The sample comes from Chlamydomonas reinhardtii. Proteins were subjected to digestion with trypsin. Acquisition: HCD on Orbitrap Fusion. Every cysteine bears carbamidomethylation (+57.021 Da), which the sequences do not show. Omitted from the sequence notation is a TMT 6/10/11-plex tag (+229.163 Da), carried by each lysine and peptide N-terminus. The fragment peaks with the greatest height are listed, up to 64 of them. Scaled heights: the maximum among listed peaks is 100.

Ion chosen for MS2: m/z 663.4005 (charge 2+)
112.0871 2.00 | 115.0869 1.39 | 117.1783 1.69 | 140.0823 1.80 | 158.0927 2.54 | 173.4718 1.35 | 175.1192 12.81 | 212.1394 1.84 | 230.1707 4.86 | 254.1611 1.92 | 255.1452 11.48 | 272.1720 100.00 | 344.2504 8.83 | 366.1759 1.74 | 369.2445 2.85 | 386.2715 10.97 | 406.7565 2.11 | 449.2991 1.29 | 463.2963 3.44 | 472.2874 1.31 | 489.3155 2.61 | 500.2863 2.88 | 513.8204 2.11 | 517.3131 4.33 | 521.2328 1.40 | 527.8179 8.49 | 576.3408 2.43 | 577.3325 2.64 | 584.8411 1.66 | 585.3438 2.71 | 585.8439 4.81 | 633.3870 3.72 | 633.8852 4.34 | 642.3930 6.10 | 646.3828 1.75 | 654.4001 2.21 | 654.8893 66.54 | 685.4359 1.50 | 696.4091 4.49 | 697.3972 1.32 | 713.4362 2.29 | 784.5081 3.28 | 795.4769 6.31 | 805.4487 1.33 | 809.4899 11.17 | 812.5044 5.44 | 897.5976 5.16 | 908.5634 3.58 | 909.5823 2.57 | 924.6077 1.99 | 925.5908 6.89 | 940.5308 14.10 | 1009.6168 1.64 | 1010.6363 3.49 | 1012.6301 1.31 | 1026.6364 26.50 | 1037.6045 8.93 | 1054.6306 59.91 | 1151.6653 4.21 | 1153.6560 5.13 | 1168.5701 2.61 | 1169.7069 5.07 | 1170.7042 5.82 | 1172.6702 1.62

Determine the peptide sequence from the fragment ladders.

Converting the precursor at m/z 663.4005 (2+) to neutral mass gives 1324.786 Da.

The y ladder begins at 19.018 (water plus a proton) and is read from the C-terminus:
y1 175.1192: +156.1014 = R
y2 272.1720: +97.0528 = P
y(n) 809.4899: +537.3179 = unidentified residues
y(n) 940.5308: +131.0409 = M
Gap from the last y ion to MH+: 385.26 = R with the terminal +229.16

b-ion series, N-terminus onward, starting at 1.007 (a proton):
b1 386.2715: +385.2642 = R with the terminal +229.16
b2 517.3131: +131.0416 = M
b4 713.4362: +196.1231 = possibly P + V
b5 812.5044: +99.0682 = V
b6 925.5908: +113.0864 = L/I
b7 1054.6306: +129.0398 = E
Taking water and the last b ion from MH+ leaves 253.15 = possibly P + R

These steps get as far as RM<gap 196.1231>VLEPR, leaving the gaps open. L is written for L/I.

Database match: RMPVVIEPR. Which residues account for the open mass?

PV accounts for the 196.1231 gap (calc. 196.121).
Peptide mass: 1324.785 Da (calculated).

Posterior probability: 99%
Fragment ions: 175.1192: y1, 272.1720: y2, 809.4899: y7, 940.5308: y8, 386.2715: b1, 517.3131: b2, 713.4362: b4, 812.5044: b5, 406.7565: b5++, 925.5908: b6, 463.2963: b6++, 1054.6306: b7, 527.8179: b7++, 576.3408: b8++, 158.0927: y1-NH3, 254.1611: y2-H2O, 255.1452: y2-NH3, 500.2863: b2-NH3, 696.4091: b4-NH3, 795.4769: b5-NH3, 908.5634: b6-NH3, 1037.6045: b7-NH3, 489.3155: a2, 685.4359: a4, 784.5081: a5, 897.5976: a6, 1026.6364: a7, 654.4001: precursor-H2O++, 654.8893: precursor-NH3++, 112.0871: immonium R-NH3, 230.1707: whole tag